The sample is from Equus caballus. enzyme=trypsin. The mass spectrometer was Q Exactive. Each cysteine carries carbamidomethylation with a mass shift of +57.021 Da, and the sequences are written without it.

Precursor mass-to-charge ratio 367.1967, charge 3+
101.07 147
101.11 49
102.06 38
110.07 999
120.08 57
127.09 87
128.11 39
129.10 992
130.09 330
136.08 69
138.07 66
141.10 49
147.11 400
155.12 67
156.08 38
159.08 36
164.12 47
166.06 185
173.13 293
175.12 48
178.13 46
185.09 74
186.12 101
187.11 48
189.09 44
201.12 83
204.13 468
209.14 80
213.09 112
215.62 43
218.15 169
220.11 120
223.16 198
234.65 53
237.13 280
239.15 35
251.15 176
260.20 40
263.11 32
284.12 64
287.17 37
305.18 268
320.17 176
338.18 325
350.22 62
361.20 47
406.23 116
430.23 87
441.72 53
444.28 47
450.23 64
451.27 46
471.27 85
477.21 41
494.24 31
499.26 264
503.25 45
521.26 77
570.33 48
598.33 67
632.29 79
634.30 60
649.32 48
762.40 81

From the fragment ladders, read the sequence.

The precursor ion (m/z 367.1967, charge 3+) has a neutral mass of 1098.568 Da.

The y series goes from the C-terminus, and its starting value is water plus a proton (19.018):
y1 147.11: +128.09 = K
y2 204.13: +57.02 = G
y3 305.18: +101.05 = T
y4 406.23: +101.05 = T
y5 521.26: +115.03 = D
y6 649.32: +128.06 = Q
y7 762.40: +113.08 = L/I
Intact peptide (MH+) less the final y ion: 337.18 = a gap, not read here

b ladder from the N-terminus, baseline proton = 1.007:
b2 201.12: +200.11 = a gap, perhaps L/I + S, or T + V
b3 338.18: +137.06 = H
b4 451.27: +113.09 = L/I

Reading, N- to C-terminus: [200.11]HLQDTTGK (unresolved stretches are given as masses). Leu and Ile weigh the same, so both are written L.

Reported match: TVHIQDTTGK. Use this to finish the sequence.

TV weighs 200.116, for the gap of 200.11.
The whole peptide comes to 1098.567 Da, against 1098.568 measured.

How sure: almost certain
Assignments: 110.07 is immonium H | 129.10 is y1-18 | 204.13 is y2 | 147.11 is y1 | 130.09 is y1-17 | 338.18 is b3 | 173.13 is a2 | 237.13 is int. VH | 305.18 is y3 | 223.16 is int. HI-28 | 251.15 is int. HI | 320.17 is b3-18 | 101.07 is immonium Q | 406.23 is y4 | 186.12 is y2-18 | 201.12 is b2 | 762.40 is y7 | 209.14 is int. VH-28 | 632.29 is y6-17 | 521.26 is y5 | 450.23 is y8^2 | 350.22 is int. VHI | 441.72 is y8-17^2 | 101.11 is immonium K | 649.32 is y6 | 187.11 is y2-17 | 451.27 is b4 | 503.25 is y5-18 | 287.17 is y3-18 | 159.08 is int. TG | 494.24 is int. HIQD